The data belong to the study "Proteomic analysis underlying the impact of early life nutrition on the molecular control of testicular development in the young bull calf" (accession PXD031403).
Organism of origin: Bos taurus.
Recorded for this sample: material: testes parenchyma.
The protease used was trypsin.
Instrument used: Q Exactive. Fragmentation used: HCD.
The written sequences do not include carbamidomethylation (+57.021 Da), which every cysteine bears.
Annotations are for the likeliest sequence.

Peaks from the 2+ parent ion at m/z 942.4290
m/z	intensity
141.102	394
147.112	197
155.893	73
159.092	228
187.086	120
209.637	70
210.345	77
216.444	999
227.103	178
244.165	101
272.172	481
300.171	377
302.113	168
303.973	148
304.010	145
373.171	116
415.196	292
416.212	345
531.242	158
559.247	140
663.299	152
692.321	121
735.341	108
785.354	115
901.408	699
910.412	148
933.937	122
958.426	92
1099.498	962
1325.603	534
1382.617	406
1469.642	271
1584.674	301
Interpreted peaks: y1 147.112 | y4 416.212 | y5 531.242 | y8 901.408 | y10 1099.498 | y12 1325.603 | y12(2+) 663.299 | y13 1382.617 | y14 1469.642 | y14(2+) 735.341 | y15 1584.674 | b2 300.171 | b3 415.196 | b5 559.247 | b7 785.354 | a2 272.172 | internal-PE 227.103 | internal-WD 302.113 | imm(W) 159.092
Peptide: LWDSGPEPTPSWDGPDK
Reliability: confident
Molecular formula: C85H118N20O29
Monoisotopic mass: 1882.8374 Da
Precursor error: +3.2 ppm
Matched intensity: 69%
Bonds covered: 9 of 16
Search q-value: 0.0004
Protein: E3 ubiquitin-protein ligase RNF31 (RNF31, E1BMK3)
Location: 622-638
Organism: Bos taurus